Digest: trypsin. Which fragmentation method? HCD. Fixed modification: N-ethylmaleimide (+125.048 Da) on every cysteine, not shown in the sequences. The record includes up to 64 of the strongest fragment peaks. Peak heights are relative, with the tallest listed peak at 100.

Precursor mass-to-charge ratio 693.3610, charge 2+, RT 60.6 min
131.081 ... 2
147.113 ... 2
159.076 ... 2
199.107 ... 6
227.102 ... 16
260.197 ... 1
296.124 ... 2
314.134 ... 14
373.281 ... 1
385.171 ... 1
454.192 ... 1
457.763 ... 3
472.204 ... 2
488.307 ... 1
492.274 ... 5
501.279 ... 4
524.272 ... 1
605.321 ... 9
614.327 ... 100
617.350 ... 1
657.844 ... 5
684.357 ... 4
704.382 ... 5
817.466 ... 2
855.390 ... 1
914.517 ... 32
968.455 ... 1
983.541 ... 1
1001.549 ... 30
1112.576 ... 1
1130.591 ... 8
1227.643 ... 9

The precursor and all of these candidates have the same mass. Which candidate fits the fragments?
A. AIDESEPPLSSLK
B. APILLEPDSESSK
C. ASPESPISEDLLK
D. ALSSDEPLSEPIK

C: ASPESPISEDLLK. Ion types: b and y; matched: 3 for A, 2 for B, 18 for C and 3 for D.

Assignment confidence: near certain
Annotation:
  147.113 y1
  260.197 y2
  373.281 y3
  488.307 y4
  617.350 y5
  704.382 y6
  817.466 y7
  914.517 y8
  457.763 y8^2
  1001.549 y9
  501.279 y9^2
  1130.591 y10
  1227.643 y11
  614.327 y11^2
  657.844 y12^2
  159.076 b2
  385.171 b4
  472.204 b5
  983.541 y9-H2O
  492.274 y9-H2O^2
  1112.576 y10-H2O
  605.321 y11-H2O^2
  454.192 b5-H2O
  131.081 a2
  684.357 prec-H2O^2
  199.107 internal PE-CO
  227.102 internal PE
  296.124 internal SPE-H2O
  314.134 internal SPE
  524.272 internal PESPI